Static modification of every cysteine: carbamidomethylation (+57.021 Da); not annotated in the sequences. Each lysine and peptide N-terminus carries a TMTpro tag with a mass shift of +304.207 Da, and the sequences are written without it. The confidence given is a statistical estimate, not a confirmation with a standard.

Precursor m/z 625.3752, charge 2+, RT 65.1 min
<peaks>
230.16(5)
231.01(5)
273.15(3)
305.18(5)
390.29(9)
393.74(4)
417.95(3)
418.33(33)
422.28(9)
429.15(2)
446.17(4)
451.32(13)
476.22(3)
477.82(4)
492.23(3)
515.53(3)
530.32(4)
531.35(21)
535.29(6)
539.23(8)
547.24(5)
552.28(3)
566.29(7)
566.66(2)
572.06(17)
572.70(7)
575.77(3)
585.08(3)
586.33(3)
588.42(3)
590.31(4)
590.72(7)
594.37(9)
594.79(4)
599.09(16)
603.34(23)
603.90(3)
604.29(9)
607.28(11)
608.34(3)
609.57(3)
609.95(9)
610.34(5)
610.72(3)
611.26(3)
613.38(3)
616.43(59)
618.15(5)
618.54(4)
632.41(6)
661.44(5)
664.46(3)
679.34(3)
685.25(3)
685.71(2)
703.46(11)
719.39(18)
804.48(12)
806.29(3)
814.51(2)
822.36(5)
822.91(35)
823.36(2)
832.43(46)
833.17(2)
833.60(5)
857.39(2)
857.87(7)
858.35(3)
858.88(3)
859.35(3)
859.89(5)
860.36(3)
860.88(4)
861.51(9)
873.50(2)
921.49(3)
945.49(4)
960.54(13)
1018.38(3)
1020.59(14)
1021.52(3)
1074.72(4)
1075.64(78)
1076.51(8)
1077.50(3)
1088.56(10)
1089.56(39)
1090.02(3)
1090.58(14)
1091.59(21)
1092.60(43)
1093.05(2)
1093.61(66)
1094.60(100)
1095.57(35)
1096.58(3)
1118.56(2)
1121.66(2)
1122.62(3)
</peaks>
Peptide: LLTATGVDR (0.99)
PTMs: only the fixed ones
Molecular formula: C48[13C]7H97N13[15N]2O17
Monoisotopic mass: 1248.7362 Da
Mass error: -0.3 ppm
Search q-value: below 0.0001
Protein: N-acetylmannosamine kinase (KY5_6182, A0A291QHB2)
Location: 130-138
Protein's organism: Streptomyces formicae
Measured neutral mass: 1248.736 Da
Order taken from the database: none
Peak labels: y4 = 446.17, y5 = 547.24, y7 = 719.39, y8 = 832.43, b1 = 418.33, b2 = 531.35, b3 = 632.41, b4 = 703.46, b5 = 804.48, b6 = 861.51, b7 = 960.54, b8 = 1075.64, y2-NH3 = 273.15, y4-NH3 = 429.15, y8-H2O = 814.51, a1 = 390.29, p-H2O++ = 616.43, b8 isotope = 1076.51

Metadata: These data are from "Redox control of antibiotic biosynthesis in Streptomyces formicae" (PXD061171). The material is from Streptomyces formicae. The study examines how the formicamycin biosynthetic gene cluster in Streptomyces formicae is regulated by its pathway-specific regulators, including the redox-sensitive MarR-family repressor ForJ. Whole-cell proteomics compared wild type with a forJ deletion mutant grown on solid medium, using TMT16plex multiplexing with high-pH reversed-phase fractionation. Recorded for this sample: material: whole-cell biomass; medium: SFM agar; time: 5 days growth. The proteins were cleaved with trypsin. For these measurements the instrument was Orbitrap Eclipse and fragmentation was done by CID. The fragment scans are low resolution (about ±0.5 m/z).